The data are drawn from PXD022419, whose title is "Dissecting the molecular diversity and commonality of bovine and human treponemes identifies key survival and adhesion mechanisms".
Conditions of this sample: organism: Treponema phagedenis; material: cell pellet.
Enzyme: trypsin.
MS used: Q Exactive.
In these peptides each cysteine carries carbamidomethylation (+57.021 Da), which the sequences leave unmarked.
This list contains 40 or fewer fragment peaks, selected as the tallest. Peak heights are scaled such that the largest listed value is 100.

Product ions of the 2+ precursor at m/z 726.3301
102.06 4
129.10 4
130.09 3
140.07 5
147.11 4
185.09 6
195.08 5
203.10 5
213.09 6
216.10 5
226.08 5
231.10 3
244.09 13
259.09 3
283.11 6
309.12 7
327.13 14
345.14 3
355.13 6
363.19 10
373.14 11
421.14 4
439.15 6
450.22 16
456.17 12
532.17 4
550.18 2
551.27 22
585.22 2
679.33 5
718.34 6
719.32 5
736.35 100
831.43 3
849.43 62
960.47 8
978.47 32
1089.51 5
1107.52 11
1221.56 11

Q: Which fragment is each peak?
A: y1 +K 147.11, y3 +SE 363.19, y4 +S 450.22, y5 +T 551.27, y6 +Q 679.33, y7 +G 736.35, y8 +I 849.43, y9 +E 978.47, y10 +E 1107.52, y11 +N 1221.56, b2 +ET 231.10, b3 +N 345.14, y1-H2O 129.10, y1-NH3 130.09, y7-H2O 718.34, y7-NH3 719.32, y8-H2O 831.43, y9-H2O 960.47, y10-H2O 1089.51, b2-H2O 213.09, b3-H2O 327.13, b4-H2O 456.17, b5-H2O 585.22, a1 102.06, a2 203.10, int. TN 216.10, int. NE-H2O 226.08, int. NE 244.09, int. EE 259.09, int. NEE-H2O 355.13, int. NEE 373.14

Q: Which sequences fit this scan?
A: ETNEEIGQTSSEK
Certainty: very strong, 99%

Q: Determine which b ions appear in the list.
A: b2 and b3.

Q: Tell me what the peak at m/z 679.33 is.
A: The peak at m/z 679.33 is assigned to y6, which represents the last 6 residues (QTSSEK), charge 1+.

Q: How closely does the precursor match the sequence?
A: That is an error of +2.3 ppm, since the calculated m/z is 726.3284.